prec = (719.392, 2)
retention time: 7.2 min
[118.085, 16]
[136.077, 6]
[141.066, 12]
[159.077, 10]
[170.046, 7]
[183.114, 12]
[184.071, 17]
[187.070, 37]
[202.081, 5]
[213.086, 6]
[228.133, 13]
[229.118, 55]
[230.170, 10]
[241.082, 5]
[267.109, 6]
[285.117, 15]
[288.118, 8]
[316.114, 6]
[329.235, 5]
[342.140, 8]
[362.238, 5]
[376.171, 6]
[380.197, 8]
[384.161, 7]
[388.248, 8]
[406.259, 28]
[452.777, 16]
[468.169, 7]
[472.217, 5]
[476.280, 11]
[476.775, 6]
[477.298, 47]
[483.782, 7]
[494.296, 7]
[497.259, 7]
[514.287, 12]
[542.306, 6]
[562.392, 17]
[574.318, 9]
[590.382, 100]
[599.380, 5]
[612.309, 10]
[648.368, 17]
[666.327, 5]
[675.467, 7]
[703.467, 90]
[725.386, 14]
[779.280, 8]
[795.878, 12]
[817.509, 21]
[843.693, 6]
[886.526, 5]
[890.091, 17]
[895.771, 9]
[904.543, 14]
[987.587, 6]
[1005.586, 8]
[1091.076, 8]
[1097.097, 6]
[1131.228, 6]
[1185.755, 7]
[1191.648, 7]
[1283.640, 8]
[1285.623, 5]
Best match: [+304.2071]-TALINSTGEEV - very strong
Mods: a TMTpro tag on the N-terminus
Formula: C55[13C]7H105N13[15N]2O23
Intensity explained: 61%
Bonds covered: 10 of 10
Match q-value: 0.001
Protein match: Prelamin-A/C (LMNA, P02545)
Taxon: Homo sapiens
Cleavage: one end was not made by the enzyme
Assigned peaks:
mz,ion
118.085,y1+
141.066,TG-H2O internal
159.077,TG internal
184.071,NS-H2O internal
187.070,GE internal
202.081,NS internal
228.133,IN internal
229.118,y2-H2O+
288.118,TGE internal
316.114,GEE internal
376.171,y3+
406.259,b1+
477.298,b2+
562.392,a3+
590.382,b3+
675.467,a4+
703.467,b4+
817.509,b5+
886.526,b6-H2O+
904.543,b6+
987.587,b7-H2O+
1005.586,b7+
1191.648,b9+

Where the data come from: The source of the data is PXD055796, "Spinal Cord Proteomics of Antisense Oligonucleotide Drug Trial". Source organism: Homo sapiens. Sample conditions: run type: fraction series; material: spinal cord tissue; extract: high-pH reversed-phase peptide fraction; fraction: 57. Digestion was done with trypsin. MS2 spectra: HCD, acquired on Orbitrap Astral.